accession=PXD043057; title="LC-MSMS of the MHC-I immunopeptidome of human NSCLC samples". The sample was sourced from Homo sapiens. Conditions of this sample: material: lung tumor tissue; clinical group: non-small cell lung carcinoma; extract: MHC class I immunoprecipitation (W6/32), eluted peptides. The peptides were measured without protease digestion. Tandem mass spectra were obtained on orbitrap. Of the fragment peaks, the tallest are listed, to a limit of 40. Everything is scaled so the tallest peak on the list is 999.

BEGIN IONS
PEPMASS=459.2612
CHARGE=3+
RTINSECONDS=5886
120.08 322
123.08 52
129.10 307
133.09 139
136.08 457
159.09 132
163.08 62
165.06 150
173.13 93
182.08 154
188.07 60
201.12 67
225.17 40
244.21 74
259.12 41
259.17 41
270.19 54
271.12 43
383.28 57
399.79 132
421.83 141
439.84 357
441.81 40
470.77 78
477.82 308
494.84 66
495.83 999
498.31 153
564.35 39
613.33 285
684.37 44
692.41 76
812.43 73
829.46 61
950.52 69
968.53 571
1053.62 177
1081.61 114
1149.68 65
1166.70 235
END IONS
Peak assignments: 182.08 is y1 +Y, 564.35 is y4 +RLL, 692.41 is y5 +Q, 270.19 is b2 +RL, 383.28 is b3 +L, 498.31 is b4 +D, 613.33 is b5 +D, 684.37 is b6 +A, 812.43 is b7 +Q, 968.53 is b8 +R, 1081.61 is b9 +L, 950.52 is b8-H2O, 1053.62 is a9, 136.08 is imm. Y
Best hit: RLLDDAQRLLY
Probability correct: 99%
Calculated mass: 1374.7619 Da; Precursor mass error: -0.1 ppm; Share of listed intensity explained: 36%; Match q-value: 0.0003